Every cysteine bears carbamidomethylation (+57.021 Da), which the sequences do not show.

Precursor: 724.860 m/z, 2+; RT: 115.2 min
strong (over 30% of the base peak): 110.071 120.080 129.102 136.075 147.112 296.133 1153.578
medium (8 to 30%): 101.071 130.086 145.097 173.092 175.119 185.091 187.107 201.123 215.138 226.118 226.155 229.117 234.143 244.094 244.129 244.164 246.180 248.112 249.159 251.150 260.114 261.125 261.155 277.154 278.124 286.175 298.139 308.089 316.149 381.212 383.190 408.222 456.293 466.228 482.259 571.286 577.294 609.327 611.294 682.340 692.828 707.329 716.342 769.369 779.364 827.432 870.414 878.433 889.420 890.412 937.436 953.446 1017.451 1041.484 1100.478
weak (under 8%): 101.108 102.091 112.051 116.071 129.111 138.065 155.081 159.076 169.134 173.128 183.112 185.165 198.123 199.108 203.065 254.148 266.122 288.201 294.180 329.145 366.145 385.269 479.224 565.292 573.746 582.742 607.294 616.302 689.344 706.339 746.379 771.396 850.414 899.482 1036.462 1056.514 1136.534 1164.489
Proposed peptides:
1) ASHPGVETVYFNK	firm, 99%
PTMs: none
Molecular formula: C66H97N17O20
Monoisotopic mass: 1447.7096 Da
Backbone bonds with an ion: 10 of 12
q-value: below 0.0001
Protein: Sidoreflexin (sfxn1, Q6DC00)
Neutral mass: 1447.705 Da
Peak annotations: imm. K 101.108 | imm. H 110.071 | imm. F 120.080 | y1-H2O 129.102 | y1-NH3 130.086 | imm. Y 136.075 | y1 147.112 | b2 159.076 | y2-NH3 244.129 | int PGV 254.148 | y2 261.155 | b3-H2O 278.124 | b3 296.133 | int PGVE 383.190 | y3 408.222 | y4 571.286 | y10^2 577.294 | y12^2 689.344 | prec-NH3^2 716.342 | y6 771.396 | b8 779.364 | b9 878.433 | b10 1041.484 | y9 1056.514 | y10 1153.578
Further peaks fit a co-eluting peptide: TALM[+15.9949]M[+15.9949]TSAETFSK (2+), giving b2 173.092 | y2 234.143 | b3 286.175 | y3 381.212 | y4 482.259 | y6 682.340 | y7 769.369 | y8 870.414 | y9 1017.451 | y10 1164.489

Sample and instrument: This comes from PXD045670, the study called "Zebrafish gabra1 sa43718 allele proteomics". The sample was sourced from Danio rerio. Experimental condition: material: whole brain homogenate. Protease for the digest: trypsin. Spectrometer: Q Exactive.